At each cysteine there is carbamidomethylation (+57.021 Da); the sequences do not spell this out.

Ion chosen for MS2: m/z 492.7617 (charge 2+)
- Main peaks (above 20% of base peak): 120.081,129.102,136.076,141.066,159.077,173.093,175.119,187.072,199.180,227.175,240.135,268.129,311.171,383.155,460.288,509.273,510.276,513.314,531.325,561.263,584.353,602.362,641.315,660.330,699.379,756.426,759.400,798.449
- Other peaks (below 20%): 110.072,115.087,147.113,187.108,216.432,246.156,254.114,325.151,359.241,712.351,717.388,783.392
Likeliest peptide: ADVD[-18.0106]AATLAR 85%; alternatively none of these 15%
Chemical formula: C41H69N13O15; Monoisotopic mass: 983.5036 Da; Explained intensity: 48%; Protein match: Desmin (Des, P31001); Protein positions: 212-221; Observed mass: 983.509 Da
Annotated peaks: 175.119 = y1, 246.156 = y2, 359.241 = y3, 460.288 = y4, 531.325 = y5, 602.362 = y6, 699.379 = y7, 798.449 = y8, 187.072 = b2, 383.155 = b4, 513.314 = y5-H2O, 584.353 = y6-H2O, 268.129 = b3-H2O, 159.077 = a2, 173.093 = int(AT)

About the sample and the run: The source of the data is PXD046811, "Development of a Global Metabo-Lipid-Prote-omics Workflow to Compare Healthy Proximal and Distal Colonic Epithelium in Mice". The sample was sourced from Mus musculus. Conditions of this sample: genotype: wild type; health: healthy. The enzyme used for digestion was trypsin. Note that the data were acquired on Q Exactive HF-X with HCD fragmentation.